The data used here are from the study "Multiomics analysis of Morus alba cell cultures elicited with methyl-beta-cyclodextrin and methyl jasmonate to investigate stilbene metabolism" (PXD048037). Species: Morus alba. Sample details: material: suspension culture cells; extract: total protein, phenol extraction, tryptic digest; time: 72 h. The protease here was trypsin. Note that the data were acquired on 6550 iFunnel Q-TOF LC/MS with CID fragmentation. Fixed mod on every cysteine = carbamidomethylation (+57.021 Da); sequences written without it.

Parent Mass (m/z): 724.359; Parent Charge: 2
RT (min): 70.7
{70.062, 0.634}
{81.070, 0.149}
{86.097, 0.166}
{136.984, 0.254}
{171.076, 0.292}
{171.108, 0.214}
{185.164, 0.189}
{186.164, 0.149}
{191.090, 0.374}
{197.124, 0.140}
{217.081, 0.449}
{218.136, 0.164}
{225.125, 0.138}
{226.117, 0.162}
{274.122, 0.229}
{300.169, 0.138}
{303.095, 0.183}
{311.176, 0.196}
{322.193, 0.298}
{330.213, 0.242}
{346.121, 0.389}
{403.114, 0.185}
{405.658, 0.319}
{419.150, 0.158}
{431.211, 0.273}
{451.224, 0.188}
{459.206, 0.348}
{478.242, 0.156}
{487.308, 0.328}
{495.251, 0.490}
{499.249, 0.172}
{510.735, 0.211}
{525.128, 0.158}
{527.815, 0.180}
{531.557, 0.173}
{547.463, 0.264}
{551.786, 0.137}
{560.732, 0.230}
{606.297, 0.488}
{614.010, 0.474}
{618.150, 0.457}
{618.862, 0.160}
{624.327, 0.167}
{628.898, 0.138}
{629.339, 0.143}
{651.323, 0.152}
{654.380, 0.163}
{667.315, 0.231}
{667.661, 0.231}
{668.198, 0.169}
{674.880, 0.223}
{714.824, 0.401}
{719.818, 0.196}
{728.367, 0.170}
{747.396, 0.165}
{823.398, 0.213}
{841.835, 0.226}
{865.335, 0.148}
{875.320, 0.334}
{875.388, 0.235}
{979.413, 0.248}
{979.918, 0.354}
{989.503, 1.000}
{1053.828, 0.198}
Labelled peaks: nothing assigned
Assignment: unknown